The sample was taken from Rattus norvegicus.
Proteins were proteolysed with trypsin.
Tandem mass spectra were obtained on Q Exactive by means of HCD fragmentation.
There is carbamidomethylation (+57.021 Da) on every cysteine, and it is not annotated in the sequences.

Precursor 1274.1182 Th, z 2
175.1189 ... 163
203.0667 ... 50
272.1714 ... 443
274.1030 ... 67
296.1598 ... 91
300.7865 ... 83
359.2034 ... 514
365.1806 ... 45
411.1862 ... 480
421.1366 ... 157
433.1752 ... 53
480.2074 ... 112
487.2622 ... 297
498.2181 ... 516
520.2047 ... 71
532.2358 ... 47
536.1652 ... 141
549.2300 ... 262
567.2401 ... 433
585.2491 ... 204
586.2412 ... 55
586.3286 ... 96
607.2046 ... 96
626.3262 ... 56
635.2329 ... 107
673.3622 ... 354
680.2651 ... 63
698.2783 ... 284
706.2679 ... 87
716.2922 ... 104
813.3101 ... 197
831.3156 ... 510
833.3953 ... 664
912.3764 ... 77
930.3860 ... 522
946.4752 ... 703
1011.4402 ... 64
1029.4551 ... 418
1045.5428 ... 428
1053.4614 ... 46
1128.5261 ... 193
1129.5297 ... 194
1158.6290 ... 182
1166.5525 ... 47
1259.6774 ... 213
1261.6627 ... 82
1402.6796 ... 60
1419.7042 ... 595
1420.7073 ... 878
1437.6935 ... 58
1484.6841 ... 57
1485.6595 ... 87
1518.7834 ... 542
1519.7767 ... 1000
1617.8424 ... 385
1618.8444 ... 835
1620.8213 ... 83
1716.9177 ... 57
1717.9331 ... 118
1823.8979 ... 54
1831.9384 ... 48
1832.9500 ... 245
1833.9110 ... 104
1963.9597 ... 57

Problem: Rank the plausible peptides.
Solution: (-17.03)-QLADSSMDVVVCTLVLCSVQSPR
ID confidence: 0.99
Alternatives: nothing close

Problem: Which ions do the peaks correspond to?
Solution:
y1 175.12
internal-DS 203.07
y2 272.17
internal-ADS 274.10
b3 296.16
y3 359.20
b4 411.19
internal-DSSM 421.14
internal-SMDV 433.18
b5-H2O 480.21
y4 487.26
b5 498.22
b6-H2O 567.24
b6 585.25
y5 586.33
y6 673.36
b7-H2O 698.28
b7 716.29
b8-H2O 813.31
b8 831.32
y7 833.40
b9-H2O 912.38
b9 930.39
y8 946.48
b10-H2O 1011.44
b10 1029.46
y9 1045.54
b11 1128.53
b11 M+1 1129.53
y10 1158.63
y11 1259.68
y12-NH3 1402.68
y12 1419.70
y12 M+1 1420.71
b14-H2O 1484.68
b14-NH3 1485.66
y13 1518.78
y14 1617.84
y15 1716.92
y16 1831.94

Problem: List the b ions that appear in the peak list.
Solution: b3, b4, b5, b6, b7, b8, b9, b10 and b11.

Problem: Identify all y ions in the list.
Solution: y1, y2, y3, y4, y5, y6, y7, y8, y9, y10, y11, y12, y13, y14, y15 and y16.

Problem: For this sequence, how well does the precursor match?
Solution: The theoretical value, m/z 1274.1162, yields a relative error of +1.6 ppm.